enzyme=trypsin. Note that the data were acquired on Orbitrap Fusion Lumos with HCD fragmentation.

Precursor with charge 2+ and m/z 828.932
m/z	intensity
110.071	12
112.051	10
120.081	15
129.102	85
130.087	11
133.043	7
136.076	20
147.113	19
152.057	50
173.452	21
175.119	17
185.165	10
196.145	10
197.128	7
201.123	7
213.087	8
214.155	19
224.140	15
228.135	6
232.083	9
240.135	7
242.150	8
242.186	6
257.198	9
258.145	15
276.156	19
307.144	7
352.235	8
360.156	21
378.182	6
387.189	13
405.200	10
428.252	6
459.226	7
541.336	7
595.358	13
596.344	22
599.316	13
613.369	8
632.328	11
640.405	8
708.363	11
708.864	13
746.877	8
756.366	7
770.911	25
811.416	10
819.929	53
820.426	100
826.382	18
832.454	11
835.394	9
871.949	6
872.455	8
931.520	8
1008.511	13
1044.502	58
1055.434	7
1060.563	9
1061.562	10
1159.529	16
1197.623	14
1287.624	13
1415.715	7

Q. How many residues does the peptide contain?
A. 13 residues long.

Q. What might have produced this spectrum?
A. QLKKDPWENIEEK
Confidence: near certain, 99%

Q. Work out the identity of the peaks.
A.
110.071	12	?
112.051	10	?
120.081	15	?
129.102	85	y1-H2O
130.087	11	y1-NH3
133.043	7	?
136.076	20	?
147.113	19	y1
152.057	50	?
173.452	21	?
175.119	17	?
185.165	10	?
196.145	10	?
197.128	7	?
201.123	7	?
213.087	8	?
214.155	19	a2
224.140	15	b2-H2O
228.135	6	int(NI)
232.083	9	?
240.135	7	?
242.150	8	b2
242.186	6	int(LK)
257.198	9	int(KK)
258.145	15	y2-H2O
276.156	19	y2
307.144	7	?
352.235	8	b3-H2O
360.156	21	?
378.182	6	?
387.189	13	y3-H2O
405.200	10	y3
428.252	6	?
459.226	7	?
541.336	7	?
595.358	13	b5-H2O
596.344	22	b5-NH3
599.316	13	?
613.369	8	b5
632.328	11	y5
640.405	8	?
708.363	11	y11²⁺
708.864	13	y11²⁺ iso1
746.877	8	b12-H2O²⁺
756.366	7	?
770.911	25	?
811.416	10	?
819.929	53	precursor-H2O²⁺
820.426	100	precursor-NH3²⁺
826.382	18	?
832.454	11	?
835.394	9	?
871.949	6	?
872.455	8	?
931.520	8	?
1008.511	13	b8-NH3
1044.502	58	y8
1055.434	7	?
1060.563	9	?
1061.562	10	?
1159.529	16	y9
1197.623	14	?
1287.624	13	y10
1415.715	7	y11
Apparently also in the isolation window: DPFVHEVAGNSLKDK (2+), giving 213.087 b2, 360.156 b3, 459.226 b4, 832.454 y8, 931.520 y9, 1060.563 y10, 1197.623 y11